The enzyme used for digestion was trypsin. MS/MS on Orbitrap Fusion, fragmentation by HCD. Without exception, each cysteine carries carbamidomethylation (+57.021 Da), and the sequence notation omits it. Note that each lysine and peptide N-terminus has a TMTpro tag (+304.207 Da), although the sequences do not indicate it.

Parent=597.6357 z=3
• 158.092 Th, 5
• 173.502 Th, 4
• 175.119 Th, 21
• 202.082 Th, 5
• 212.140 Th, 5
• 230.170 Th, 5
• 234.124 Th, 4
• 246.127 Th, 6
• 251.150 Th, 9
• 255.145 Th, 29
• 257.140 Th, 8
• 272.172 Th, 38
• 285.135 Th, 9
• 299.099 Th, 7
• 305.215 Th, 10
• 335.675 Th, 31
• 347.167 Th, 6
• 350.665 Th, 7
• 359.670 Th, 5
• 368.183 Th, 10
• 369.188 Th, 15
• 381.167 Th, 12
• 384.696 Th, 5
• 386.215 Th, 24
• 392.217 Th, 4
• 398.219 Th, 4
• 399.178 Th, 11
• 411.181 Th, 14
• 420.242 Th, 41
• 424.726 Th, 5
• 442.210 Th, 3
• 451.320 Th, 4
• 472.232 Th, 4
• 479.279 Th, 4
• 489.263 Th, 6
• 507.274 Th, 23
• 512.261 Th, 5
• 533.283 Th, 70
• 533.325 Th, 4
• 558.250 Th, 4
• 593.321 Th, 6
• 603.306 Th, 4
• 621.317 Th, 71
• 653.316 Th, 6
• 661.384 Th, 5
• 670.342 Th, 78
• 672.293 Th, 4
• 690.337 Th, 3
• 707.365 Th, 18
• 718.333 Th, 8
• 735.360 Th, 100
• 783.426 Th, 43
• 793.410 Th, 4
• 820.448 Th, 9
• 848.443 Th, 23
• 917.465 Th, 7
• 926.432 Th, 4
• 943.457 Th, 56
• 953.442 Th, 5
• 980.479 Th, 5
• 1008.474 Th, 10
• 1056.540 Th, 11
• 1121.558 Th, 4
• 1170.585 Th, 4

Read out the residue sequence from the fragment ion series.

Given a precursor m/z of 597.6357 and a charge of 3+, the neutral mass equals 1789.885 Da.

Starting from water plus a proton (19.018), the y series reads from the C-terminus:
y1 175.119: +156.101 = R
y2 272.172: +97.053 = P
y3 386.215: +114.043 = N
y4 533.283: +147.068 = F
y5 670.342: +137.059 = H
y6 783.426: +113.084 = L/I
y7 943.457: +160.031 = C(+57.02)
y8 1056.540: +113.083 = L/I
y9 1170.585: +114.045 = N
Step from the last y ion to MH+: 620.31 = an unassigned stretch

b-ion series, N-terminus onward, starting at 1.007 (a proton):
b1 420.242: +419.235 = D with the terminal +304.21
b2 507.274: +87.032 = S
b3 621.317: +114.043 = N
b4 735.360: +114.043 = N
b5 848.443: +113.083 = L/I
b6 1008.474: +160.031 = C(+57.02)
b7 1121.558: +113.084 = L/I

Assigned peptide DSNNLCLHFNPR, theoretical mass 1789.885 Da. Note that the steps do not separate L from I.

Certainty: confident, 99%
Interpreted peaks:
158.092  y1-NH3
175.119  y1
202.082  internal-SN
251.150  internal-LH
255.145  y2-NH3
257.140  internal-HF-CO
272.172  y2
285.135  internal-HF
305.215  whole tag
335.675  y5²⁺
369.188  y3-NH3
386.215  y3
392.217  y6²⁺
398.219  internal-LHF
399.178  internal-HFN
411.181  internal-CLH
420.242  b1
472.232  y7²⁺
479.279  a2
489.263  b2-H2O
507.274  b2
512.261  internal-LHFN
533.283  y4
558.250  internal-CLHF
593.321  a3
603.306  b3-H2O
621.317  b3
653.316  y5-NH3
670.342  y5
707.365  a4
718.333  b4-NH3
735.360  b4
783.426  y6
820.448  a5
848.443  b5
926.432  y7-NH3
943.457  y7
980.479  a6
1008.474  b6
1056.540  y8
1121.558  b7
1170.585  y9